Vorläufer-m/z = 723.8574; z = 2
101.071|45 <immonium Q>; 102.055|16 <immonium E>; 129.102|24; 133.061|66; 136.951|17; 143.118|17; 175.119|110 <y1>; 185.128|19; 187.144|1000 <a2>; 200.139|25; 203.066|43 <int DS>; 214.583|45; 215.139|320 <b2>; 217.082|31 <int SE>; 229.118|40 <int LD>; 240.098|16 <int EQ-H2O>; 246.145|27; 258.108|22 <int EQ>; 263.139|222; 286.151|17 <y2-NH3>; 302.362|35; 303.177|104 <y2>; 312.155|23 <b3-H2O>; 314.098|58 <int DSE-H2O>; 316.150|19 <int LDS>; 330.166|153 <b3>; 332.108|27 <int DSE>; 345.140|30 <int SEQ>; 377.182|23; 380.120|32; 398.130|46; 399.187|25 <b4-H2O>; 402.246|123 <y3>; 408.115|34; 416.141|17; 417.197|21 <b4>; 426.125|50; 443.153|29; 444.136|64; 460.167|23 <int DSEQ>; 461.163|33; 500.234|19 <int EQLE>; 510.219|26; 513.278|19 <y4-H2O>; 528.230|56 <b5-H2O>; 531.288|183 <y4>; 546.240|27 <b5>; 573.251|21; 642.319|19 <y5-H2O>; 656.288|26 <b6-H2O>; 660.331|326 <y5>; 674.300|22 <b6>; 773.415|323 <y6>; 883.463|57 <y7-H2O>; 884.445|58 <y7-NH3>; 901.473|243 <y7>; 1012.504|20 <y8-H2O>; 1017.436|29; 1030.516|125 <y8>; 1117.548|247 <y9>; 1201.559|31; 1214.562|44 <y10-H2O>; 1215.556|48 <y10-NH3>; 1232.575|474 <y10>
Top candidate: TLDSEQLEEVQR
Est. probability: 0.99
Could also be: -
PTMs: none; Elemental formula: C59H99N17O25; Calculated monoisotopic mass: 1445.6998 Da; Share of listed intensity explained: 83%; Backbone bonds with an ion: 10 of 11; Source protein: Lpg2527 family Dot/Icm T4SS effector (C3927_12730, A0AAN5PCW8); Position in protein: 538-549; Neutral mass: 1445.700 Da; Order taken from the database: T1-L2

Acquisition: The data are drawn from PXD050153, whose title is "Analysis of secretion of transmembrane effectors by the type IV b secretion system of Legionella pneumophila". Sample from Legionella pneumophila. Enzyme: trypsin. Spectra were recorded on Q Exactive using HCD fragmentation.